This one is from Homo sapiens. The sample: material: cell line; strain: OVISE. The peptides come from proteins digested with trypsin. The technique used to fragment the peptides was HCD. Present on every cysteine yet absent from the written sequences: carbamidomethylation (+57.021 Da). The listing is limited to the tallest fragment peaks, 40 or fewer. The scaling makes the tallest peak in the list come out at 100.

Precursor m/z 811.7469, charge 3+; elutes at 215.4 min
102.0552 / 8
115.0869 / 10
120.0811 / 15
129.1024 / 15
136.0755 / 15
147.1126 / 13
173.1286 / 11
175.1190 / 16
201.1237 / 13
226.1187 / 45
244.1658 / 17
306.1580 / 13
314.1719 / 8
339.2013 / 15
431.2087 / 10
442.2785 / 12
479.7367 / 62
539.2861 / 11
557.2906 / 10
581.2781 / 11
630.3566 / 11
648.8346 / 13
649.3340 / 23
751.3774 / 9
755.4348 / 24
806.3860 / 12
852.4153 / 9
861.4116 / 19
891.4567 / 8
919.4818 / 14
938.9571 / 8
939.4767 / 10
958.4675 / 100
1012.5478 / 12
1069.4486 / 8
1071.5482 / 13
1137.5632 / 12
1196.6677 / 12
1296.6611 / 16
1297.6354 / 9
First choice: AGSVELPAPSPMPQLPPDTLEMR (high)
Mods: none
Elemental formula: C106H173N27O34S2
Intensity explained: 63%
Protein match: Ribonuclease P protein subunit p25-like protein (RPP25L, Q8N5L8)
Location: 7-29
Residues the ladder does not order: A1-L6, P7-P9, S10-M12, P13-Q14, P17-D18, T19-E21
Identified fragments: E immonium = 102.0552, y1 = 175.1190, int(PQ) = 226.1187, y2 = 306.1580, int(PQL) = 339.2013, y7 2+ = 431.2087, y8 2+ = 479.7367, b6-H2O = 539.2861, b6 = 557.2906, int(PAPSPM) = 581.2781, y11 2+ = 648.8346, y5 = 649.3340, y14 2+ = 806.3860, y7 = 861.4116, b10-H2O = 891.4567, y17 2+ = 938.9571, y8 = 958.4675, y9 = 1071.5482, b12 = 1137.5632, y11 = 1296.6611